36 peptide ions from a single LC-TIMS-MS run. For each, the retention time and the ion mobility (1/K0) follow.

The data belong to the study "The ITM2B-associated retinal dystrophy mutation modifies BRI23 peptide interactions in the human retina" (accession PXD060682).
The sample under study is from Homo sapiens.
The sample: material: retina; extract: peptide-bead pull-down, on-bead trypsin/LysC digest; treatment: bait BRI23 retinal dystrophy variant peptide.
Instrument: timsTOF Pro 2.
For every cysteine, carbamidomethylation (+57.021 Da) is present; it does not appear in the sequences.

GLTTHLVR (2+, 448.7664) RT 12.0 min; 1/K0 = 0.833
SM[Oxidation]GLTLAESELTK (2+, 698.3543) RT 32.0 min; 1/K0 = 0.995
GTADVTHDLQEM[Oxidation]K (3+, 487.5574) RT 19.4 min; 1/K0 = 0.753
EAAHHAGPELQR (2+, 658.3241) RT 6.2 min; 1/K0 = 0.925
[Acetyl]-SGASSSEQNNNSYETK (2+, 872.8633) RT 7.8 min; 1/K0 = 1.124
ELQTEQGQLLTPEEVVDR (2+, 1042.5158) RT 31.5 min; 1/K0 = 1.199
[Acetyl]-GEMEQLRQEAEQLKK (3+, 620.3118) RT 31.2 min; 1/K0 = 0.855
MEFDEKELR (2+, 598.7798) RT 18.0 min; 1/K0 = 0.923
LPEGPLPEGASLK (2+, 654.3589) RT 25.5 min; 1/K0 = 1.005
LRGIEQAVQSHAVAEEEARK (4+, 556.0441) RT 17.5 min; 1/K0 = 0.841
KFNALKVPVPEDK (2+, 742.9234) RT 20.3 min; 1/K0 = 1.032
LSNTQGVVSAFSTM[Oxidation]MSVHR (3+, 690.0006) RT 38.4 min; 1/K0 = 0.948
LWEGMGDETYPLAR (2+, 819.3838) RT 32.5 min; 1/K0 = 1.071
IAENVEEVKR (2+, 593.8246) RT 9.4 min; 1/K0 = 0.930
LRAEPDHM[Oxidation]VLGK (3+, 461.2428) RT 13.7 min; 1/K0 = 0.805
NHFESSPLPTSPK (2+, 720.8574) RT 14.6 min; 1/K0 = 1.010
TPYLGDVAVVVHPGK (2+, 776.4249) RT 30.5 min; 1/K0 = 1.112
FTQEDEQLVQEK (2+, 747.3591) RT 16.3 min; 1/K0 = 1.030
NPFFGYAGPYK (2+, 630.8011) RT 31.2 min; 1/K0 = 0.942
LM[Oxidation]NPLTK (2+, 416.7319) RT 14.6 min; 1/K0 = 0.757
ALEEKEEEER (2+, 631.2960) RT 5.9 min; 1/K0 = 0.939
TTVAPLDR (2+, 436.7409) RT 11.8 min; 1/K0 = 0.784
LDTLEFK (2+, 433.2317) RT 22.2 min; 1/K0 = 0.775
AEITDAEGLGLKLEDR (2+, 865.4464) RT 30.0 min; 1/K0 = 1.128
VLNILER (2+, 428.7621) RT 25.1 min; 1/K0 = 0.774
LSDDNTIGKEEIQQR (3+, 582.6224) RT 12.9 min; 1/K0 = 0.827
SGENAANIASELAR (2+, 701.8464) RT 26.3 min; 1/K0 = 0.984
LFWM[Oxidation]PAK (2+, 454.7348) RT 33.3 min; 1/K0 = 0.767
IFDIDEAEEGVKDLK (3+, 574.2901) RT 33.1 min; 1/K0 = 0.885
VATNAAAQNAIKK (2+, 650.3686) RT 7.7 min; 1/K0 = 1.000
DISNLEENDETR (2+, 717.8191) RT 14.5 min; 1/K0 = 0.990
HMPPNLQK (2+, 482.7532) RT 13.4 min; 1/K0 = 0.827
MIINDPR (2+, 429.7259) RT 14.1 min; 1/K0 = 0.800
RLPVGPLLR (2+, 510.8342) RT 24.8 min; 1/K0 = 0.864
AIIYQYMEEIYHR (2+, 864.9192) RT 37.1 min; 1/K0 = 1.142
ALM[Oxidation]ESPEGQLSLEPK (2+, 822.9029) RT 28.8 min; 1/K0 = 1.088